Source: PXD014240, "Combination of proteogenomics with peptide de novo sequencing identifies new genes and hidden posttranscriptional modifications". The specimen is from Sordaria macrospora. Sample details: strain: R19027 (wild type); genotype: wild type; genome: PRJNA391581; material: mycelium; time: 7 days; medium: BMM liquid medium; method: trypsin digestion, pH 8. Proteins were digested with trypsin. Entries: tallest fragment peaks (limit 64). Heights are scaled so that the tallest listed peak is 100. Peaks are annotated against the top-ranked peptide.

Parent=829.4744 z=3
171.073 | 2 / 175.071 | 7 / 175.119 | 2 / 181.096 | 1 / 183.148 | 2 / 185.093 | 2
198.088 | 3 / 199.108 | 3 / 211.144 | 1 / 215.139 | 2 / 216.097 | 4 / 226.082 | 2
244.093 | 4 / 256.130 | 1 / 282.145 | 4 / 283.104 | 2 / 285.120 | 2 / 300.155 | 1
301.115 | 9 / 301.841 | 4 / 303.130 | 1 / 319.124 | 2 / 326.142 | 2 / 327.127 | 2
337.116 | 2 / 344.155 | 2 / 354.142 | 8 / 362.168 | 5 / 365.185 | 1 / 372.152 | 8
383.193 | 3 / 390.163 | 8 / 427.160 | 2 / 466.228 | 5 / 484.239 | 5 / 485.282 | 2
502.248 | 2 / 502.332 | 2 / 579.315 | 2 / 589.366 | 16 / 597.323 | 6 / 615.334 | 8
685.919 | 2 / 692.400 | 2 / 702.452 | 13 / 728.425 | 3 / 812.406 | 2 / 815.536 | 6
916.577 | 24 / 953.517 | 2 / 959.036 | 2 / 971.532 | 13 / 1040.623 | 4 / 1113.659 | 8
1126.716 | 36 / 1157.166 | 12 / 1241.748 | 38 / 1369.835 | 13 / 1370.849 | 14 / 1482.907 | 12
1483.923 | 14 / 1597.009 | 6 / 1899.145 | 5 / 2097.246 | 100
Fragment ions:
- 175.119: y1
- 502.332: y4
- 589.366: y5
- 702.452: y6
- 815.536: y7
- 916.577: y8
- 1126.716: y10
- 1241.748: y11
- 1369.835: y12
- 1482.907: y13
- 1899.145: y17
- 2097.246: y19
- 175.071: b2
- 319.124: b4
- 390.163: b5
- 1040.623: y19-17^2
- 244.093: b3-18
- 301.115: b4-18
- 372.152: b5-18
- 362.168: a5
- 181.096: internal PT-18
- 183.148: internal PI-28
- 198.088: internal SGA-18
- 199.108: internal PT
- 211.144: internal PI
- 215.139: internal TI
- 216.097: internal SGA
- 282.145: internal PTT-18
- 300.155: internal PTT
- 303.130: internal SSGA
- 502.248: internal PTTTT
- 615.334: internal PTTTTI
- 1370.849: y12 M+1
- 1483.923: y13 M+1
Best candidate: SSSGAPTTTTIIKDPITLLSTILR
Probability correct: 99%
Other candidates: n/a
PTMs: none
Molecular formula: C109H192N28O37
Calculated monoisotopic mass: 2485.4003 Da
Mass error: +0.4 ppm
Share of listed intensity explained: 78%
Backbone bonds with an ion: 14 of 23
Protein match: CMP/dCMP-type deaminase domain-containing protein (SMACR_00718, A0A8S9A6B5)